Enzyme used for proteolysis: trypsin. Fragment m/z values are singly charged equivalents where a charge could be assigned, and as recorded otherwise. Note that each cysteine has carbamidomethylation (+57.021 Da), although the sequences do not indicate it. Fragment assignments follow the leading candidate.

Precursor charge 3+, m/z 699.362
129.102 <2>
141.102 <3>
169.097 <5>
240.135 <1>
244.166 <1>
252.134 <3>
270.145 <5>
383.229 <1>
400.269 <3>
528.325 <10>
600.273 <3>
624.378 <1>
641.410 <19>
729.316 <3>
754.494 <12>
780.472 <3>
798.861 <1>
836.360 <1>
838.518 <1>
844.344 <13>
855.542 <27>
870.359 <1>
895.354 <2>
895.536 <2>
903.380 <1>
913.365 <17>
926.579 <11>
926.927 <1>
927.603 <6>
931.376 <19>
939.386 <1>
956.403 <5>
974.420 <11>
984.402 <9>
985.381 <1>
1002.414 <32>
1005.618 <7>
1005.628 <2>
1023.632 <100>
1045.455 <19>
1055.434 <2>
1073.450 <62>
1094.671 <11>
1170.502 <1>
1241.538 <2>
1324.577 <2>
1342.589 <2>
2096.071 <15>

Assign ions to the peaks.
244.17 is y_2 +PK; 400.27 is y_3 +R; 528.33 is y_4 +Q; 641.41 is y_5 +L; 754.49 is y_6 +L; 855.54 is y_7 +T; 926.58 is y_8 +A; 1023.63 is y_9 +P; 1094.67 is y_10 +A; 600.27 is b_5; 729.32 is b_6 +E; 844.34 is b_7 +D; 931.38 is b_8 +S; 1002.41 is b_9 +A; 1073.45 is b_10 +A; 1170.50 is b_11 +P; 1241.54 is b_12 +A; 1342.59 is b_13 +T; 129.10 is y_1-H2O; 624.38 is y_5-NH3; 838.52 is y_7-NH3; 1005.62 is y_9-H2O; 913.37 is b_8-H2O; 984.40 is b_9-H2O; 985.38 is b_9-NH3; 1055.43 is b_10-H2O; 1324.58 is b_13-H2O; 903.38 is a_8; 974.42 is a_9; 1045.46 is a_10; 2096.07 is parent; 141.10 is int. AP-CO; 169.10 is int. AP; 240.14 is int. AAP; 252.13 is int. PAT-H2O; 270.15 is int. PAT; 383.23 is int. PATL

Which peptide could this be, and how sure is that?
  AQREDEDSAAPATLLQRPK, 0.99